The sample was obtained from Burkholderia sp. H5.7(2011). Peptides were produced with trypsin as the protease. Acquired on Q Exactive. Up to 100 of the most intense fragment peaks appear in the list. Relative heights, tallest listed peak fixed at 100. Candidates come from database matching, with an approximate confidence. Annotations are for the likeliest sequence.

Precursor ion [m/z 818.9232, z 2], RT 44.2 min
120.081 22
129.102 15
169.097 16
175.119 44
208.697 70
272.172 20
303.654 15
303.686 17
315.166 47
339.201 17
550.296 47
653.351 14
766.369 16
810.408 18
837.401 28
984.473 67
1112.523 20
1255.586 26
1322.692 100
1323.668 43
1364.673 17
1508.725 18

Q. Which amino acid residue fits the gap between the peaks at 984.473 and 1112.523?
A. Observed difference: 128.050. Matching residue: glutamine (Q). Residue mass: 128.059.

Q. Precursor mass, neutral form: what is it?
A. Result 1635.832 Da; calc: (m/z − 1.00728) × 2.

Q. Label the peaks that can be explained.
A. immonium F 120.081, b2-NH3 169.097, y1 175.119, b3 315.166, int(PLQ) 339.201, y4 550.296, b6 653.351, y6 766.369, p-NH3²⁺ 810.408, y7 837.401, y8 984.473, y9 1112.523, y11 1322.692, y13 1508.725

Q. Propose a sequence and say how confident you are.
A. {"KGEPLQFATDEFVR": "99%"}

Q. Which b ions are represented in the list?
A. b3 and b6.

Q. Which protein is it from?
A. Acetyl-CoA C-acetyltransferase (DPR02_04500, A0AAQ0JLY2, Burkholderia cepacia), residues 208 to 221 (shared; other genes: 28).

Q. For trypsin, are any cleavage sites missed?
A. Yes, 1; the enzyme did not cut after K1.